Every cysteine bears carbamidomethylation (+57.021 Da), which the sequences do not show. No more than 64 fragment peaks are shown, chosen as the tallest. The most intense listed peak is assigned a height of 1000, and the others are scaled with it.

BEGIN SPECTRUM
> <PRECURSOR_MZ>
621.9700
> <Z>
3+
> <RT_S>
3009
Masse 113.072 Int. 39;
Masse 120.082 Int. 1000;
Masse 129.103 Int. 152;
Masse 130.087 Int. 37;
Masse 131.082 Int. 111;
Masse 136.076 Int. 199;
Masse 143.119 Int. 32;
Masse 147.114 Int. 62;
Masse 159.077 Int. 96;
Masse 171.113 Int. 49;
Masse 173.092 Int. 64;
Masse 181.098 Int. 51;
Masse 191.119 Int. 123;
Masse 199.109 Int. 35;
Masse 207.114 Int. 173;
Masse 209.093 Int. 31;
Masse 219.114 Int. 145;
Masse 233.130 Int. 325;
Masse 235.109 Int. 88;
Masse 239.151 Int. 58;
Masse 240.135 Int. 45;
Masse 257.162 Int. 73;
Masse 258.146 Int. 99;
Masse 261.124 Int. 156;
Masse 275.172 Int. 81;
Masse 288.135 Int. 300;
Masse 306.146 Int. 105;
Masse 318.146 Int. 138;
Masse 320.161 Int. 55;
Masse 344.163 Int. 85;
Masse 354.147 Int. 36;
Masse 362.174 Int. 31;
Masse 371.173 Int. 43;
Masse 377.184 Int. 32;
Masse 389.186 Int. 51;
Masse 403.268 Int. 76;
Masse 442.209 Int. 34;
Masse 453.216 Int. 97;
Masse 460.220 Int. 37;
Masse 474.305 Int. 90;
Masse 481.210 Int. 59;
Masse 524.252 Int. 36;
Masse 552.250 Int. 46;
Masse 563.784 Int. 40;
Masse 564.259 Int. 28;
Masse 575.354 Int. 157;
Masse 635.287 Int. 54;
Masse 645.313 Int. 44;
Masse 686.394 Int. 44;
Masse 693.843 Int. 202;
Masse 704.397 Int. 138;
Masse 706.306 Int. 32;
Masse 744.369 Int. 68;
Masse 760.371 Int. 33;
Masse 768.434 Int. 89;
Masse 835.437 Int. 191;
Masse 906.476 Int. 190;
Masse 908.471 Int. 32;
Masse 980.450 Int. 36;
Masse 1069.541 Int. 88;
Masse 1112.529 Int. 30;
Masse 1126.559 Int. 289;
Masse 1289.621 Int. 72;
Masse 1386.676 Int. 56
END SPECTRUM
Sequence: ASFATPYGYAMETAKQK
ID confidence: confident
Calculated mass: 1862.8873 Da
Protein: Probable bifunctional dTTP/UTP pyrophosphatase/methyltransferase protein (ASMTL, O95671)
Position in protein: 49-65
Taxon: Homo sapiens
Fragment ions: y1 (147.114) | y2 (275.172) | y3 (403.268) | y4 (474.305) | y5 (575.354) | y6 (704.397) | y7 (835.437) | y8 (906.476) | y9 (1069.541) | y10 (1126.559) | y10++ (563.784) | y11 (1289.621) | y11++ (645.313) | y12 (1386.676) | y12++ (693.843) | y13++ (744.369) | b2 (159.077) | b3 (306.146) | b4 (377.184) | y1-H2O (129.103) | y1-NH3 (130.087) | y2-H2O (257.162) | y2-NH3 (258.146) | b3-H2O (288.135) | b5-H2O (460.220) | a2 (131.082) | internal-TP-CO (171.113) | internal-AT (173.092) | internal-TP-H2O (181.098) | internal-FA-CO (191.119) | internal-TP (199.109) | internal-SF-CO (207.114) | internal-FA (219.114) | internal-PY-CO (233.130) | internal-SF (235.109) | internal-PY (261.124) | internal-PYG (318.146) | internal-FAT (320.161) | internal-TPY-H2O (344.163) | internal-TPY (362.174) | internal-PYGY (481.210) | internal-PYGYA (552.250) | F immonium (120.082) | Y immonium (136.076)

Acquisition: In terms of species, the sample is from Homo sapiens. The proteins had been digested by trypsin. The fragmentation method was HCD.